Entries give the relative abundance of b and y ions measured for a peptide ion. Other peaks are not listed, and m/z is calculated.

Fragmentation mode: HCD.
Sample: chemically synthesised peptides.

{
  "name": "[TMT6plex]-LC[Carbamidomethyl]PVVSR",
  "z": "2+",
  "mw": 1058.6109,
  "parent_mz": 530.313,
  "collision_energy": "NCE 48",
  "mass": [503.285, 175.119, 343.254, 557.341, 699.406, 262.151, 717.371, 600.338, 361.219, 460.288, 798.474],
  "rel": [1.00, 0.90, 0.39, 0.23, 0.20, 0.15, 0.11, 0.10, 0.08, 0.03, 0.02],
  "annotation": ["b(2)", "y(1)", "b(1)", "y(5)", "b(4)", "y(2)", "y(6)", "b(3)", "y(3)", "y(4)", "b(5)"]
}

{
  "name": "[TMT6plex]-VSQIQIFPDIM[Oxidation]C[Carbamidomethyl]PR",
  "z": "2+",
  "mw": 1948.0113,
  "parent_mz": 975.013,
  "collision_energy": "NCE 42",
  "mass": [544.329, 785.472, 329.239, 272.172, 416.271, 657.413, 898.556, 175.119, 432.202, 1045.624, 692.322, 1257.704, 579.238],
  "rel": [1.00, 0.77, 0.66, 0.57, 0.51, 0.44, 0.26, 0.22, 0.20, 0.11, 0.03, 0.03, 0.01],
  "annotation": ["b(3)", "b(5)", "b(1)", "y(2)", "b(2)", "b(4)", "b(6)", "y(1)", "y(3)", "b(7)", "y(5)", "b(9)", "y(4)"]
}

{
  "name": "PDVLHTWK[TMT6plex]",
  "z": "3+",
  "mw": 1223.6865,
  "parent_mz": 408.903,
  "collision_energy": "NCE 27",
  "mass": [376.276, 564.324, 562.355, 663.403, 400.734, 281.653, 213.087, 312.155, 506.811, 457.276, 800.462, 332.177, 425.239, 281.681],
  "rel": [1.00, 0.67, 0.55, 0.48, 0.34, 0.28, 0.22, 0.19, 0.13, 0.12, 0.10, 0.09, 0.09, 0.04],
  "annotation": ["y(1)", "y(7)++", "y(2)", "y(3)", "y(4)++", "b(5)++", "b(2)", "b(3)", "y(6)++", "y(5)++", "y(4)", "b(6)++", "b(4)", "y(2)++"]
}

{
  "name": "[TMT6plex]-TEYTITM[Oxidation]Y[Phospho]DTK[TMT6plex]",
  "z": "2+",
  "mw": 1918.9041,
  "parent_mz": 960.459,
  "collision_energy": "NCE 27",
  "mass": [477.323, 837.456, 460.260, 376.276, 623.324, 1083.463, 1443.595, 724.371, 331.218, 835.380, 1460.658, 1297.595, 982.415, 1196.547, 592.350, 795.354, 1085.539, 1589.701],
  "rel": [1.00, 0.35, 0.34, 0.23, 0.23, 0.22, 0.22, 0.21, 0.12, 0.09, 0.09, 0.08, 0.07, 0.07, 0.04, 0.02, 0.02, 0.02],
  "annotation": ["y(2)", "b(5)", "b(2)", "y(1)", "b(3)", "y(6)", "b(9)", "b(4)", "b(1)", "y(4)", "y(9)", "y(8)", "y(5)", "y(7)", "y(3)", "y(10)++", "b(7)", "y(10)"]
}

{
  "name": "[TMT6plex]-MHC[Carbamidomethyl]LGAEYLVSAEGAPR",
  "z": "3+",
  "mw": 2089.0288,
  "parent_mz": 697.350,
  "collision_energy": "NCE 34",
  "mass": [514.746, 687.342, 596.278, 786.410, 414.707, 450.225, 899.495, 400.230, 329.654, 600.310, 1062.558, 498.270, 529.273, 652.820, 1028.485, 386.196, 658.300, 1191.549, 771.384, 272.172, 828.406, 1319.659, 175.119, 343.209, 361.211, 1304.633, 249.638, 1262.638],
  "rel": [1.00, 0.54, 0.48, 0.43, 0.36, 0.30, 0.20, 0.17, 0.16, 0.14, 0.11, 0.10, 0.10, 0.10, 0.10, 0.09, 0.08, 0.08, 0.06, 0.05, 0.05, 0.04, 0.02, 0.02, 0.02, 0.02, 0.01, 0.01],
  "annotation": ["b(7)++", "y(7)", "b(8)++", "y(8)", "b(5)++", "b(6)++", "y(9)", "y(4)", "b(3)++", "y(6)", "y(10)", "b(2)", "y(5)", "b(9)++", "b(7)", "b(4)++", "b(3)", "b(8)", "b(4)", "y(2)", "b(5)", "y(13)", "y(1)", "y(3)", "b(1)", "b(9)", "b(2)++", "y(12)"]
}

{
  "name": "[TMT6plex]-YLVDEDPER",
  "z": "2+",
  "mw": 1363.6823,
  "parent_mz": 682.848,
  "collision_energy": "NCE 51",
  "mass": [175.119, 401.214, 393.234, 506.318, 720.413, 304.162, 605.386],
  "rel": [1.00, 0.56, 0.48, 0.20, 0.10, 0.07, 0.04],
  "annotation": ["y(1)", "y(3)", "b(1)", "b(2)", "b(4)", "y(2)", "b(3)"]
}

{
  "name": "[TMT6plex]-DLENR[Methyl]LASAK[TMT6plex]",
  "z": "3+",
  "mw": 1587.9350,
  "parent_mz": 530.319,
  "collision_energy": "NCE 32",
  "mass": [501.816, 587.324, 605.382, 534.345, 622.880, 436.245, 345.197, 376.276, 447.313, 458.281, 701.367, 566.338, 492.787, 528.306, 444.795, 571.822, 607.341, 267.676],
  "rel": [1.00, 0.43, 0.34, 0.32, 0.23, 0.21, 0.20, 0.13, 0.11, 0.10, 0.07, 0.05, 0.04, 0.04, 0.03, 0.03, 0.03, 0.02],
  "annotation": ["y(7)++", "b(3)", "y(4)", "y(3)", "y(9)++", "b(5)++", "b(1)", "y(1)", "y(2)", "b(2)", "b(4)", "y(8)++", "b(6)++", "b(7)++", "y(6)++", "b(8)++", "b(9)++", "y(3)++"]
}

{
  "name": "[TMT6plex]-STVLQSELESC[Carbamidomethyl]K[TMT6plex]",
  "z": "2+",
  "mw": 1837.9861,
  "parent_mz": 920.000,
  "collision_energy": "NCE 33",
  "mass": [517.318, 630.402, 623.338, 418.250, 758.461, 1081.540, 376.276, 317.202, 752.381, 865.465, 974.536, 1209.598, 1322.682, 536.306, 1216.662, 845.493, 994.508, 1087.620, 1421.751, 1303.694, 1522.798, 761.903],
  "rel": [1.00, 0.82, 0.74, 0.70, 0.52, 0.47, 0.44, 0.38, 0.36, 0.36, 0.32, 0.29, 0.29, 0.27, 0.19, 0.17, 0.17, 0.15, 0.07, 0.06, 0.06, 0.02],
  "annotation": ["b(3)", "b(4)", "y(3)", "b(2)", "b(5)", "y(7)", "y(1)", "b(1)", "y(4)", "y(5)", "b(7)", "y(8)", "y(9)", "y(2)", "b(9)", "b(6)", "y(6)", "b(8)", "y(10)", "b(10)", "y(11)", "y(11)++"]
}

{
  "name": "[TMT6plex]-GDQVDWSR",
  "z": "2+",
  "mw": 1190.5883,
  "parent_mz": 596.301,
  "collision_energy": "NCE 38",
  "mass": [448.230, 744.373, 402.219, 175.119, 530.277, 790.384, 629.346, 1017.484, 930.452, 262.151, 287.192, 563.257, 905.411, 662.326],
  "rel": [1.00, 0.92, 0.38, 0.37, 0.20, 0.17, 0.13, 0.07, 0.06, 0.05, 0.04, 0.03, 0.03, 0.02],
  "annotation": ["y(3)", "b(5)", "b(2)", "y(1)", "b(3)", "y(6)", "b(4)", "b(7)", "b(6)", "y(2)", "b(1)", "y(4)", "y(7)", "y(5)"]
}

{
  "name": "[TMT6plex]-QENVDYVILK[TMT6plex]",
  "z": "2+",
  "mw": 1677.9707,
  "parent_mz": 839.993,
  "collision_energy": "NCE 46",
  "mass": [815.410, 601.314, 358.229, 487.271, 978.473, 376.276, 489.360, 602.444, 700.383, 1077.541, 864.576, 701.512, 1190.625],
  "rel": [1.00, 0.45, 0.44, 0.40, 0.31, 0.29, 0.20, 0.16, 0.13, 0.10, 0.05, 0.04, 0.02],
  "annotation": ["b(5)", "b(3)", "b(1)", "b(2)", "b(6)", "y(1)", "y(2)", "y(3)", "b(4)", "b(7)", "y(5)", "y(4)", "b(8)"]
}

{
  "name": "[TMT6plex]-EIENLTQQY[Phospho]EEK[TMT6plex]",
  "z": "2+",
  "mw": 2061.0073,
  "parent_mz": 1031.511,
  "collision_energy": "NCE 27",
  "mass": [601.339, 376.276, 828.466, 472.297, 359.213, 1234.555, 715.382, 929.514, 505.318, 1057.573, 877.391, 1005.449, 1461.682, 1347.640, 1185.631, 1686.746, 634.361, 1557.703, 1703.809, 1590.725, 1428.661],
  "rel": [1.00, 0.86, 0.81, 0.75, 0.71, 0.67, 0.54, 0.54, 0.51, 0.39, 0.34, 0.32, 0.32, 0.24, 0.23, 0.23, 0.21, 0.21, 0.19, 0.15, 0.09],
  "annotation": ["b(3)", "y(1)", "b(5)", "b(2)", "b(1)", "y(7)", "b(4)", "b(6)", "y(2)", "b(7)", "y(4)", "y(5)", "y(9)", "y(8)", "b(8)", "b(11)", "y(3)", "b(10)", "y(11)", "y(10)", "b(9)"]
}

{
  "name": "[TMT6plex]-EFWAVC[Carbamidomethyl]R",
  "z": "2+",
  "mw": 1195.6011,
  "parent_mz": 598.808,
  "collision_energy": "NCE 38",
  "mass": [763.398, 175.119, 692.361, 838.403, 359.213, 862.466, 506.281, 691.334, 505.255, 335.150, 434.218],
  "rel": [1.00, 0.58, 0.56, 0.46, 0.45, 0.36, 0.34, 0.20, 0.17, 0.13, 0.06],
  "annotation": ["b(4)", "y(1)", "b(3)", "y(6)", "b(1)", "b(5)", "b(2)", "y(5)", "y(4)", "y(2)", "y(3)"]
}

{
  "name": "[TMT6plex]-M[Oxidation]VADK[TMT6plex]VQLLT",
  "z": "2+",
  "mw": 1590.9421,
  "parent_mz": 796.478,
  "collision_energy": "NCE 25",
  "mass": [736.949, 680.407, 623.865, 930.619, 662.338, 559.836, 377.206, 1215.751, 476.274, 510.302, 1116.683, 547.311, 1045.646, 1118.664, 474.292],
  "rel": [1.00, 0.47, 0.23, 0.13, 0.11, 0.09, 0.05, 0.04, 0.03, 0.03, 0.03, 0.02, 0.02, 0.02, 0.01],
  "annotation": ["b(9)++", "b(8)++", "b(7)++", "y(6)", "b(4)", "b(6)++", "b(1)", "y(9)", "b(2)", "b(5)++", "y(8)", "b(3)", "y(7)", "b(6)", "y(4)"]
}

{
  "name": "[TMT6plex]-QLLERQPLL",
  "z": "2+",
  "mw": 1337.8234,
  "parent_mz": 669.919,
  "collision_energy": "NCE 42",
  "mass": [358.229, 471.313, 584.397, 435.274, 713.440, 981.609, 869.541, 342.239, 626.398, 499.303, 868.525, 245.186, 547.830, 755.441, 604.372, 470.297, 132.102, 434.766],
  "rel": [1.00, 0.99, 0.95, 0.87, 0.76, 0.41, 0.35, 0.33, 0.32, 0.26, 0.26, 0.23, 0.17, 0.16, 0.13, 0.08, 0.05, 0.04],
  "annotation": ["b(1)", "b(2)", "b(3)", "b(5)++", "b(4)", "y(8)", "b(5)", "y(3)", "y(5)", "b(6)++", "y(7)", "y(2)", "b(7)++", "y(6)", "b(8)++", "y(4)", "y(1)", "y(7)++"]
}